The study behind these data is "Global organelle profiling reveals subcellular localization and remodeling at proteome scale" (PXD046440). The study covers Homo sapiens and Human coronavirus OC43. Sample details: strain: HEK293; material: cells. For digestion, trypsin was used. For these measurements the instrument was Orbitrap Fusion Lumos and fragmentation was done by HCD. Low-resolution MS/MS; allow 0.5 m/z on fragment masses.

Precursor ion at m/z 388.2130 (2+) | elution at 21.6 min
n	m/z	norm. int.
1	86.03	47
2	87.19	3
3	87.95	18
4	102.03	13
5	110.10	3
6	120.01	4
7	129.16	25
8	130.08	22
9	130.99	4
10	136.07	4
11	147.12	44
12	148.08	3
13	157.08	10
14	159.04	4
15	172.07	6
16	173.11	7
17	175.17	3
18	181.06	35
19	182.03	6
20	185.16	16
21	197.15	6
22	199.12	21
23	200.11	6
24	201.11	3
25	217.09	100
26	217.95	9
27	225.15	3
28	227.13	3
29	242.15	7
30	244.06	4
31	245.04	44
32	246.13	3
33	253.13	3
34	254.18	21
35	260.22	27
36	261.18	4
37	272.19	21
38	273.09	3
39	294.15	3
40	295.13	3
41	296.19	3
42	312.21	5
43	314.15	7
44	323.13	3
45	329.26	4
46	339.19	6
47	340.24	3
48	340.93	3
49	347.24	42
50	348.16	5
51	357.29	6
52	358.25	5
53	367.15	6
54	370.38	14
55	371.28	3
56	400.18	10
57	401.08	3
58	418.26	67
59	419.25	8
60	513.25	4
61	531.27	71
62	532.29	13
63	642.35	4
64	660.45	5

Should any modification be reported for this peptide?
No, there is none to report.

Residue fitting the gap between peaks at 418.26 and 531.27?
Observed 113.01, residue mass 113.08, matched to leucine or isoleucine (L/I).

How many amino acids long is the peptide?
The peptide has 7 residues.

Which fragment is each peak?
y1 +K: 147.12
y2 +L: 260.22
y3 +S: 347.24
y4 +A: 418.26
y5 +L: 531.27
y6 +E: 660.45
b2 +DE: 245.04
y1-H2O: 129.16
y2-H2O: 242.15
y3-H2O: 329.26
y4-H2O: 400.18
y6-H2O: 642.35
b2-H2O: 227.13
a1: 87.95
a2: 217.09
imm(L/I): 86.03
y4-H2O isotope: 401.08
y4 isotope: 419.25
y5 isotope: 532.29

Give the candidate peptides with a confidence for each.
DELASLK (99%)

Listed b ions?
b2.

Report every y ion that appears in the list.
y1, y2, y3, y4, y5 and y6.

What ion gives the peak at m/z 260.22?
m/z 260.22 is identified as y2, representing the last 2 residues (LK), charge 1+.